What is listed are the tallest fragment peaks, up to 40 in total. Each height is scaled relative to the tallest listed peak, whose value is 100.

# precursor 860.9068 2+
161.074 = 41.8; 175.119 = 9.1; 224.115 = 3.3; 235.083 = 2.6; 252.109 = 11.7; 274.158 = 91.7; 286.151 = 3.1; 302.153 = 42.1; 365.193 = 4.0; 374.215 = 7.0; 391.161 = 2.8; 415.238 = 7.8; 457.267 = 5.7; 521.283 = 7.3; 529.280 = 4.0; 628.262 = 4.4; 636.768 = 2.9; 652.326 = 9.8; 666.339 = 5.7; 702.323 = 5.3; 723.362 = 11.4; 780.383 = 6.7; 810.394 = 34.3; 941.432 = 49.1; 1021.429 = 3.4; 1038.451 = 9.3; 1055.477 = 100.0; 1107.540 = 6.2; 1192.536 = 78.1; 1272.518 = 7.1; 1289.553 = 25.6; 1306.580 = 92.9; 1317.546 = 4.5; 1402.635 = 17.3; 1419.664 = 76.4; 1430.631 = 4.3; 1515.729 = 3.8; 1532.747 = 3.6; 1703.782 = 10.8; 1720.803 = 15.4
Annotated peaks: y1 175.119; y3 374.215; y4 521.283; y5 652.326; y6 723.362; y7 810.394; y8 941.432; y9 1055.477; y10 1192.536; y11 1306.580; y12 1419.664; y13 1532.747; b2 302.153; b3 415.238; b4 529.280; b5 666.339; b6 780.383; y2-NH3 286.151; y9-NH3 1038.451; y11-NH3 1289.553; y12-NH3 1402.635; y13-NH3 1515.729; a1 161.074; a2 274.158; parent 1720.803; int NH-CO 224.115; int NH 252.109; int INH 365.193
Match: [Carbamidomethyl]-MIINHNMSAMFAQR, moderate, 80%; M[Carbamidomethyl]IINHNMSAMFAQR, very low, 10%

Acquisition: Sample conditions: organism: Treponema phagedenis; material: cell pellet. Digested with trypsin. Mass spectrometer: Q Exactive.